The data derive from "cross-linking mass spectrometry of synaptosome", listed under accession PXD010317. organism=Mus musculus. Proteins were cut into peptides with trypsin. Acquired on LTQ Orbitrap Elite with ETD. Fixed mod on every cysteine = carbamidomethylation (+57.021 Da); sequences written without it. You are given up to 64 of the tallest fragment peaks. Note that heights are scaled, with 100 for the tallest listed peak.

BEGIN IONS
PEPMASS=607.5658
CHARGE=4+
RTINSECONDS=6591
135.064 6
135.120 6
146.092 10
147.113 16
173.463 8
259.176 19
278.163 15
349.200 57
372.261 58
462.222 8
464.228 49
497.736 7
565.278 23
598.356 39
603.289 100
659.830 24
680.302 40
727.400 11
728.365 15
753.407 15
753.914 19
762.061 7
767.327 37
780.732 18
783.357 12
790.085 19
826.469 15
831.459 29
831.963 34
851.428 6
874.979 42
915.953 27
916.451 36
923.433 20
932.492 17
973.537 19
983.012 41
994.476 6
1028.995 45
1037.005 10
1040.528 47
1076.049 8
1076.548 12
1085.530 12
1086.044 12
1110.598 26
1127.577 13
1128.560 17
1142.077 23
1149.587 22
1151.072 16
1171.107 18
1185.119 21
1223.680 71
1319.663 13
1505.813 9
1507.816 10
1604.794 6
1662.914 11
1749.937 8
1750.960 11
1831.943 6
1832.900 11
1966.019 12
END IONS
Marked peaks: 147.113 is y1+; 783.357 is y7+; 278.163 is z2+; 349.200 is z3+; 464.228 is z4+; 565.278 is z5+; 680.302 is z6+; 767.327 is z7+; 923.433 is z8+; 462.222 is z8++; 994.476 is z9+; 497.736 is z9++; 603.289 is z11++; 659.830 is z12++; 728.365 is z13++; 851.428 is z15++; 915.953 is z16++; 1028.995 is z18++; 1085.530 is z19++; 1142.077 is z20++; 780.732 is z21+++; 146.092 is c2+; 259.176 is c3+; 372.261 is c4+; 598.356 is c6+; 727.400 is c7+; 826.469 is c8+; 973.537 is c9+; 1110.598 is c10+; 1223.680 is c11+; 1505.813 is c14+; 753.407 is c14++; 831.459 is c15++; 874.979 is c16++; 932.492 is c17++; 983.012 is c18++; 1040.528 is c19++; 1076.049 is c20++; 1149.587 is c21++; 1319.663 is z12+H+; 753.914 is c14++ iso1; 831.963 is c15++ iso1; 916.451 is z16++ iso1; 1076.548 is c20++ iso1
Peptide: AGLLEPEVFHLNPARSDTDAFK (confidence 99%)
Mods: none
Share of listed intensity explained: 84%
Cleavages seen: 19 of 21
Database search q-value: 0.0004